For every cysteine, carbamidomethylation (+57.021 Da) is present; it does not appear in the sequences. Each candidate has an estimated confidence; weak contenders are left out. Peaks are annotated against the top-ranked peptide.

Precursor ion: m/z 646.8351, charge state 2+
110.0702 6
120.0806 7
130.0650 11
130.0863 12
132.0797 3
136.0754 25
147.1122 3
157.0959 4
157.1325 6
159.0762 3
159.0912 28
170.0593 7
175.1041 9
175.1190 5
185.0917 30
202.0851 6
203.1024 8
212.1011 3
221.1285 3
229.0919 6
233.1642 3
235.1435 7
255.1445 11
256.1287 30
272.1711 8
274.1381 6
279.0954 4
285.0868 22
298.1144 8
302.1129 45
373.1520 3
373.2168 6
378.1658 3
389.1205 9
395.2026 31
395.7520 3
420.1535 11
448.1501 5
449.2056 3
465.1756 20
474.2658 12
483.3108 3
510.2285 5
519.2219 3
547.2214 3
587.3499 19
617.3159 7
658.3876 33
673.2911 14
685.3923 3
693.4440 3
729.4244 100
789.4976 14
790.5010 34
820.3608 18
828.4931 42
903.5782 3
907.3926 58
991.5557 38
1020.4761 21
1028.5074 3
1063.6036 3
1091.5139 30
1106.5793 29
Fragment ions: 136.0754 is imm Y | 159.0912 is imm W | 175.1190 is y1 | 185.0917 is TT-H2O internal | 203.1024 is TT internal | 255.1445 is y2-NH3 | 272.1711 is y2 | 279.0954 is DY internal | 302.1129 is b2 | 373.2168 is y3 | 378.1658 is DYV internal | 449.2056 is DYVA internal | 465.1756 is b3 | 474.2658 is y4 | 587.3499 is y5 | 658.3876 is y6 | 729.4244 is y7 | 828.4931 is y8 | 991.5557 is y9 | 1106.5793 is y10
Call: WDYVAALTTPR (99%)
Chemical formula: C60H89N15O17; Precursor error: -0.3 ppm; Explained intensity: 51%

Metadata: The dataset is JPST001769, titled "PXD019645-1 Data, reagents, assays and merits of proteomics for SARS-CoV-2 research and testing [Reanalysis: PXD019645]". Peptides were produced with trypsin as the protease. Tandem mass spectra were obtained on Orbitrap Fusion Lumos.